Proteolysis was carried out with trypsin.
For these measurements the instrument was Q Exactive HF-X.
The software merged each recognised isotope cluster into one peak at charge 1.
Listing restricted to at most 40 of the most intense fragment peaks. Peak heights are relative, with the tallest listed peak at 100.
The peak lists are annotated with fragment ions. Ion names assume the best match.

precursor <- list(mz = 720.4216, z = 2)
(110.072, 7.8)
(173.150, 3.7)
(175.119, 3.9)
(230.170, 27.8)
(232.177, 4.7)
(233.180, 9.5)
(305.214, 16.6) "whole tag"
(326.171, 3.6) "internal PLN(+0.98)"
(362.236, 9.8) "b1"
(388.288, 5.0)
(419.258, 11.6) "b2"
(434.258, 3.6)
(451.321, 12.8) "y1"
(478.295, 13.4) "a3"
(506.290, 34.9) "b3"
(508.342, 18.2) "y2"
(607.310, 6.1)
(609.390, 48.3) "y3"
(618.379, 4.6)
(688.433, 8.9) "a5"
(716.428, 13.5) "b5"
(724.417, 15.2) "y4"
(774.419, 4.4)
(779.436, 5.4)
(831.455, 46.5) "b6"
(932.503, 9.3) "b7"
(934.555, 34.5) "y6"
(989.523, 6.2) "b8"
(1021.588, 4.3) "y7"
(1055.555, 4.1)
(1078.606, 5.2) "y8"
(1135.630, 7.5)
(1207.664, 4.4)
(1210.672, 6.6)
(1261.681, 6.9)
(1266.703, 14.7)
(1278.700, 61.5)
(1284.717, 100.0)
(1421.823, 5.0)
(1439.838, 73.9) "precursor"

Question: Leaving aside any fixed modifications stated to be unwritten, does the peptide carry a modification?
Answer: Yes, the peptide bears a TMTpro tag on the N-terminus, deamidation on N6 and a TMTpro tag on K9.

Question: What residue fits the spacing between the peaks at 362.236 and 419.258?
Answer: Observed difference: 57.022. Matching residue: glycine (G). Residue mass: 57.021.

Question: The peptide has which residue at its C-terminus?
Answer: The residue is lysine (K).

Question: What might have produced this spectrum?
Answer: (+304.21)-GGSPLN(+0.98)TGK(+304.21) (99%)

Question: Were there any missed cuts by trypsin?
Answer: None present.

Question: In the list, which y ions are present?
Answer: y1, y2, y3, y4, y6, y7 and y8.

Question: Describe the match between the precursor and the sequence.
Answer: Since the calculated m/z is 720.4211, the error works out to +0.7 ppm.

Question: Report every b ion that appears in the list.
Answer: b1, b2, b3, b5, b6, b7 and b8.